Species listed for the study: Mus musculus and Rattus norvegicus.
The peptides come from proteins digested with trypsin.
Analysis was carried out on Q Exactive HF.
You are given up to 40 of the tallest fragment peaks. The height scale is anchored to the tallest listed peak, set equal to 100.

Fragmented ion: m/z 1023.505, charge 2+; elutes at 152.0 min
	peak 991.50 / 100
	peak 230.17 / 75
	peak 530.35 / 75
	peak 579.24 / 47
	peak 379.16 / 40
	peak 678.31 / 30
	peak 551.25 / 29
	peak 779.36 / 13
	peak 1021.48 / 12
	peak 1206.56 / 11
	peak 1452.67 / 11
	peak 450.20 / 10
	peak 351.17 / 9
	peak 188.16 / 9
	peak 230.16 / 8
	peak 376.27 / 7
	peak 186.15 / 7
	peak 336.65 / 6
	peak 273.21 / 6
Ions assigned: {"precursor-64^2": 991.50, "cleaved tag": 230.17, "y3": 530.35, "b3": 579.24, "b1": 379.16, "b4": 678.31, "a3": 551.25, "b5": 779.36, "b7": 1021.48, "b9": 1206.56, "b2": 450.20, "a1": 351.17, "y1": 376.27}
Top hit: (+229.16)-C(+45.99)AEVTLEGQM(+15.99)YPGK(+229.16) - 99%
Elemental formula: C82[13C]8H146N18[15N]2O27S3 | Calculated mass: 2045.0038 Da | Explained intensity: 91% | Backbone bonds with an ion: 9 of 13 | Measured neutral mass: 2044.995 Da